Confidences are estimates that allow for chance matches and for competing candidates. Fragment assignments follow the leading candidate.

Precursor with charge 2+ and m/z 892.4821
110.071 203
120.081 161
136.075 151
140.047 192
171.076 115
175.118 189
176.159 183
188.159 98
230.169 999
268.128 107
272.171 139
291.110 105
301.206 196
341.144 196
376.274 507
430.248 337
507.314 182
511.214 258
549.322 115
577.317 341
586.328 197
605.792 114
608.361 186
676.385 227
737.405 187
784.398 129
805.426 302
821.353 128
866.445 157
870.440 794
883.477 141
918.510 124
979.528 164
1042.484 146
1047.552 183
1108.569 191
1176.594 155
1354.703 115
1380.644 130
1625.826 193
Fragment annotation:
y_1 +K(+229.16)	376.274
y_2 +M	507.314
y_3 +T	608.361
y_4 +E	737.405
y_5 +E	866.445
y_6 +L	979.528
y_7 +E	1108.569
y_9 +FV	1354.703
b_1 +(+229.16)-A	301.206
b_2 +E	430.248
b_3 +F	577.317
b_4 +V	676.385
b_5 +E	805.426
b_6 +L	918.510
b_7 +E	1047.552
b_8 +E	1176.594
a_3	549.322
parent-H2O^2	883.477
immonium F	120.081
tag ion	230.169
Assignment: (+229.16)-AEFVELEETMK(+229.16) [99%]
Mods: a TMT 6/10/11-plex tag on the N-terminus and a TMT 6/10/11-plex tag on K11; Molecular formula: C74[13C]8H132N14[15N]2O25S; Error: +1.0 ppm; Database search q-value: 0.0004; Species: Nematostella vectensis; Precursor neutral mass: 1782.950 Da; Order not shown by the fragments: none

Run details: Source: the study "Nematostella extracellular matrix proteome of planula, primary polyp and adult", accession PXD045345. The sample originates from Nematostella vectensis. Digest: trypsin. Data were collected on Q Exactive.